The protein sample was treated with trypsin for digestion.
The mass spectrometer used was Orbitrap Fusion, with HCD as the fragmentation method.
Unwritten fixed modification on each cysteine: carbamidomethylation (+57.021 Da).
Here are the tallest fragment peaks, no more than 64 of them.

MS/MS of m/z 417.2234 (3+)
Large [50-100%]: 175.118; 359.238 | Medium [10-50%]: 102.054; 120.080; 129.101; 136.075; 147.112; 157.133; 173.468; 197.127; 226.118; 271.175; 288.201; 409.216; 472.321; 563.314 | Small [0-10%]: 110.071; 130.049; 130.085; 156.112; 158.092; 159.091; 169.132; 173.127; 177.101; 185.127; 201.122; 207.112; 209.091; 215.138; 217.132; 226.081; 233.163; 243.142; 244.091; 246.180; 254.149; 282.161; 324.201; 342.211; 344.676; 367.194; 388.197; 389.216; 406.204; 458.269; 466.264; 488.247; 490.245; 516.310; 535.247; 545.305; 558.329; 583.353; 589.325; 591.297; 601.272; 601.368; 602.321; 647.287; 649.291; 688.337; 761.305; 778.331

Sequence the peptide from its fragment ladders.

For precursor m/z 417.2234 and charge 3+: neutral mass 1248.648 Da.

Series: y; read from: C-terminus; start: water plus a proton (19.018):
y1 175.118: +156.100 = R
y2 288.201: +113.083 = L/I
y3 359.238: +71.037 = A
y4 472.321: +113.083 = L/I
y5 601.368: +129.047 = E
Spacing between the final y ion and MH+: 648.29 = a gap that this step does not resolve

b series, N-terminal residue first, counted from a proton (1.007):
b2 243.142: +242.135 = perhaps E + L/I, or K + N (order unknown)
b3 406.204: +163.062 = Y
b4 535.247: +129.043 = E
b5 649.291: +114.044 = N
b6 778.331: +129.040 = E

Together the steps give [242.135 Da]YENELALR, with each open stretch written as its mass. Any L could be I.

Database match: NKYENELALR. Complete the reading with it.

The gap of 242.135 is NK, calculated 242.138.
Peptide mass: 1248.646 Da (calculated).

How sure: 98%
Matched peaks:
imm E	102.05
imm Y	136.08
internal LA-CO	157.13
y1-NH3+	158.09
y1+	175.12
internal LA	185.13
internal EN-H2O	226.08
b2-NH3+	226.12
b2+	243.14
internal EN	244.09
y2-NH3+	271.18
y2+	288.20
y3-NH3+	342.21
y3+	359.24
b3-H2O+	388.20
b3+	406.20
y4+	472.32
b4+	535.25
y5-H2O+	583.35
y5+	601.37
b5+	649.29
b6-NH3+	761.31
b6+	778.33